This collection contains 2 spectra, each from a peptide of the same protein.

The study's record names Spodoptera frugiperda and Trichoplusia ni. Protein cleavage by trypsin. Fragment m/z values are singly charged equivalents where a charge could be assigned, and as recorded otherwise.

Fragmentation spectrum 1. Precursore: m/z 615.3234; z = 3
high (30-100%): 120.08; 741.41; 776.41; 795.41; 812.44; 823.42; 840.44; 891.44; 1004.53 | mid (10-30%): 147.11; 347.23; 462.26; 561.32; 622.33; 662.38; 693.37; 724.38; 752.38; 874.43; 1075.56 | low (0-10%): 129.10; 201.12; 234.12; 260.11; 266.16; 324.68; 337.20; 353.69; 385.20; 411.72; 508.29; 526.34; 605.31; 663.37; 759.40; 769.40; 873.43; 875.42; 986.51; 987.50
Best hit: HKIENFALDNTVDSLK
Match confidence: firm
Annotation: imm F (120.08), y1-H2O (129.10), y1 (147.11), int(TV) (201.12), b2 (266.16), y3 (347.23), b6 2+ (385.20), b7-H2O 2+ (411.72), y4 (462.26), b4 (508.29), y5 (561.32), b5-NH3 (605.31), b5 (622.33), y6 (662.38), a6 (741.41), b6-NH3 (752.38), y7-NH3 (759.40), b6 (769.40), y7 (776.41), a7 (812.44), b7-NH3 (823.42), b7 (840.44), y8-H2O (873.43), y8-NH3 (874.43), y8 (891.44), y9-H2O (986.51), y9-NH3 (987.50), y9 (1004.53), y10 (1075.56)

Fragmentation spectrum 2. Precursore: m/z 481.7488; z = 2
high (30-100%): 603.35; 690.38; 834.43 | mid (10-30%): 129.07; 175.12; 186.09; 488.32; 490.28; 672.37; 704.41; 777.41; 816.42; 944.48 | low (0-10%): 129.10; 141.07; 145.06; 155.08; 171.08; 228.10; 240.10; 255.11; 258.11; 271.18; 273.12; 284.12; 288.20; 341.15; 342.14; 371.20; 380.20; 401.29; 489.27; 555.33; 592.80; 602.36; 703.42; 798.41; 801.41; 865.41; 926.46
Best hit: GAGSSDSLLR
Match confidence: firm
Annotation: b2 (129.07), int(GS) (145.06), y1 (175.12), b3 (186.09), b4-H2O (255.11), y2-NH3 (271.18), b4 (273.12), y2 (288.20), b5-H2O (342.14), y7-H2O 2+ (380.20), y3 (401.29), y4 (488.32), y5 (603.35), y6-H2O (672.37), y6 (690.38), y7 (777.41), y8-H2O (816.42), y8 (834.43)

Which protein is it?
Ubiquitin-like protein 7 (LOC113503372, A0A7E5WJV0, Trichoplusia ni).

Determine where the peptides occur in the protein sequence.
HKIENFALDNTVDSLK (21-36), GAGSSDSLLR (254-263).

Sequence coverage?
covered=26; length=386 residues; coverage=7%